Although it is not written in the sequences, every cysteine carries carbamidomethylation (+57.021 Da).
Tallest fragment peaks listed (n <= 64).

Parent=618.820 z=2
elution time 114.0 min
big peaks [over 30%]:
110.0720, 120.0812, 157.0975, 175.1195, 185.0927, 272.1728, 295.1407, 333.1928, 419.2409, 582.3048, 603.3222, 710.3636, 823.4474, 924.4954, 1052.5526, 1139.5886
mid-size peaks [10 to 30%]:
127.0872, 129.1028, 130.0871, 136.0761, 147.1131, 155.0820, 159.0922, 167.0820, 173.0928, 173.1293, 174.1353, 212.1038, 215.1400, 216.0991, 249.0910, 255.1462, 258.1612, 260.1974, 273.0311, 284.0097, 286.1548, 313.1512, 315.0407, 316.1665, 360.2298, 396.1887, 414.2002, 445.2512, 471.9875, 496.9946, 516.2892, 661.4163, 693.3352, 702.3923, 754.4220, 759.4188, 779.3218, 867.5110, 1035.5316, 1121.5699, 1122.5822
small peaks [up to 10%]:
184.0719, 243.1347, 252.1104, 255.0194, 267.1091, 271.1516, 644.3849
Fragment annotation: y(1) +R at 175.1195; y(2) +P at 272.1728; y(3) +F at 419.2409; y(4) +Y at 582.3048; y(5) +Q at 710.3636; y(6) +L at 823.4474; y(7) +T at 924.4954; y(8) +Q at 1052.5526; y(9) +S at 1139.5886; b(2) +PS at 185.0927; b(3) +Q at 313.1512; b(4) +T at 414.2002; y(2)-NH3 at 255.1462; y(5)-NH3 at 693.3352; y(8)-NH3 at 1035.5316; y(9)-H2O at 1121.5699; b(2)-H2O at 167.0820; b(3)-H2O at 295.1407; b(4)-H2O at 396.1887; a(2) at 157.0975; int TL at 215.1400; int SQ at 216.0991; imm. F at 120.0812; imm. Y at 136.0761; y(9)-H2O iso1 at 1122.5822
Assignment: PSQTLQYFPR, probability 0.90
Monoisotopic mass: 1235.6299 Da; Bond coverage: 9 of 9; From protein: B-cell CLL/lymphoma 9 protein (BCL9, O00512); Protein's organism: Homo sapiens

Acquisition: In terms of species, the sample is from Homo sapiens. Conditions of this sample: strain: HEK293T; material: cells; method: Q Exactive, data-dependent MS/MS. For digestion, trypsin was used. The method of fragmentation was HCD.